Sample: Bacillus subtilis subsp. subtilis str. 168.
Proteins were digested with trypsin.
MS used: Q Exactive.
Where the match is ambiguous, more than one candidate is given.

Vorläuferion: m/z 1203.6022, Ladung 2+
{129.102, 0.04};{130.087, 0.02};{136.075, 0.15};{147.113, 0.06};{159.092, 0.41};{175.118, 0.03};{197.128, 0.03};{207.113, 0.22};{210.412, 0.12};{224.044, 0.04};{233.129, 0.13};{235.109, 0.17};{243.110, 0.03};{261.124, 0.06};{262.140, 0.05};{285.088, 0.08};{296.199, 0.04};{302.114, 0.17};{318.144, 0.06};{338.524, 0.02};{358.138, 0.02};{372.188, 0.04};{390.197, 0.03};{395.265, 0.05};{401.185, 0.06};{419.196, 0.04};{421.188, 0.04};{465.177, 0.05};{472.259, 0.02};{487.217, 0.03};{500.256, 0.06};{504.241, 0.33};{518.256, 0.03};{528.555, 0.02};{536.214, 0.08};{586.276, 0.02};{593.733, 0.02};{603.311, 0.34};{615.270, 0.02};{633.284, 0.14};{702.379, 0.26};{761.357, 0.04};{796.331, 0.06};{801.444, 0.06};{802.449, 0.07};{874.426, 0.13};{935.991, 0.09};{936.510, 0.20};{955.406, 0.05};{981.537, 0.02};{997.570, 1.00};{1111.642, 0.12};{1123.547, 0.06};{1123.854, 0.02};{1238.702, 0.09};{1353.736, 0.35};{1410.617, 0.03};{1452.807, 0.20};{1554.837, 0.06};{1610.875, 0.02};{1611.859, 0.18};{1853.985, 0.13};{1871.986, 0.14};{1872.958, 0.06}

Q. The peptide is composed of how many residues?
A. 21 residues.

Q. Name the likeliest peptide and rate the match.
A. AYWDPYGTVDQLPVVVVNQDK, secure, 99%

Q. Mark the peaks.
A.
129.102,y_1-H2O
130.087,y_1-NH3
136.075,imm(Y)
147.113,y_1
159.092,imm(W)
197.128,int PV
207.113,a_2
233.129,int PY-CO
235.109,b_2
243.110,int NQ
261.124,int PY
262.140,y_2
296.199,int PVV
302.114,int WD
318.144,int PYG
358.138,int NQD
372.188,y_3-H2O
390.197,y_3
395.265,int PVVV
419.196,int PYGT
421.188,b_3
465.177,int YWD
487.217,y_4-NH3
504.241,y_4
536.214,b_4
603.311,y_5
633.284,int PYGTVD
702.379,y_6
796.331,b_6
801.444,y_7
802.449,y_7 isotope
997.570,y_9
1238.702,y_11
1353.736,y_12
1452.807,y_13
1610.875,y_15

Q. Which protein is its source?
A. Uncharacterized protein YhgE (yhgE, P32399), residues 38 to 58.

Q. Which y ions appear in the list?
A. y1, y2, y3, y4, y5, y6, y7, y9, y11, y12, y13 and y15.

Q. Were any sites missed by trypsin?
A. No.